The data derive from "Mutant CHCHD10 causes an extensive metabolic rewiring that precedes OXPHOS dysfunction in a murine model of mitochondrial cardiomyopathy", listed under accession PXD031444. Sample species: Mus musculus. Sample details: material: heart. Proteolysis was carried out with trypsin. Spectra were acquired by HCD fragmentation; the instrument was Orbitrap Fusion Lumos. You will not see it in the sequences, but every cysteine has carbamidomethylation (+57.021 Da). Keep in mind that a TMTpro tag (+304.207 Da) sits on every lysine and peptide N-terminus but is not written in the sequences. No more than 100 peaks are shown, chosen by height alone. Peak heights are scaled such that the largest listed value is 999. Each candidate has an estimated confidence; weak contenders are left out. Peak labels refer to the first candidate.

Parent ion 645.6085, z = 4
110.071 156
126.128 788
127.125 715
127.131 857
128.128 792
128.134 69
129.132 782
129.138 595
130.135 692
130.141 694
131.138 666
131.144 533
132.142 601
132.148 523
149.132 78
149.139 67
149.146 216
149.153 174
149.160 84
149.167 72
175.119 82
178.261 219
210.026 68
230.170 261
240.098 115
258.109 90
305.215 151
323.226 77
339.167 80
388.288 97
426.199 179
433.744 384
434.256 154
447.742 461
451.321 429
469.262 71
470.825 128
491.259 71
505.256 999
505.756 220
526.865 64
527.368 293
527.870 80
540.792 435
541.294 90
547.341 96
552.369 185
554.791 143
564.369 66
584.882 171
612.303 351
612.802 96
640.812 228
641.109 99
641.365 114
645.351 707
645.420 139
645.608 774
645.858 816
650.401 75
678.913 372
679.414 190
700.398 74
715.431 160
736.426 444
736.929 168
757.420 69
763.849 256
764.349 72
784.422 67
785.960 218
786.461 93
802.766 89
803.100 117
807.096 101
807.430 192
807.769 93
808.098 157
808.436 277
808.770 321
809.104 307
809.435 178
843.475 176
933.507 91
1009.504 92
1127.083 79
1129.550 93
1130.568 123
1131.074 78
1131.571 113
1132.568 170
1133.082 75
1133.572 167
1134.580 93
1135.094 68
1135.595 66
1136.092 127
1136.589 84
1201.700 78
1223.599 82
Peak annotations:
110.071	H immonium
126.128	reporter
127.125	reporter
127.131	reporter
128.128	reporter
128.134	reporter
129.132	reporter
129.138	reporter
130.135	reporter
130.141	reporter
131.138	reporter
131.144	reporter
132.142	reporter
132.148	reporter
305.215	cleaved tag
434.256	b1
447.742	b5^2+
451.321	y1
470.825	y3^2+
505.256	b6^2+
505.756	b6^2+ M+1
527.368	y4^2+
527.870	y4^2+ M+1
547.341	b2
554.791	b7^2+
584.882	y5^2+
612.303	b8^2+
612.802	b8^2+ M+1
640.812	b9^2+
641.109	precursor-H2O^4+
641.365	precursor-H2O^4+ M+1
645.608	precursor^4+
645.858	precursor^4+ M+1
650.401	y6^2+
678.913	y7^2+
679.414	y7^2+ M+1
700.398	b3
736.426	y8^2+
736.929	y8^2+ M+1
757.420	b4
763.849	b11^2+
764.349	b11^2+ M+1
785.960	y9^2+
786.461	y9^2+ M+1
843.475	y10^2+
1009.504	b6
1223.599	b8
Suggested sequence: EIH(+15.99)GHDVDGMDLGKK (0.95)
Chemical formula: C93[13C]21H186N24[15N]6O34S
Precursor error: +2.1 ppm
Matched intensity: 68%
Bond coverage: 13 of 14
Protein: Myozenin-2 (Myoz2, Q9JJW5)
Taxon: Mus musculus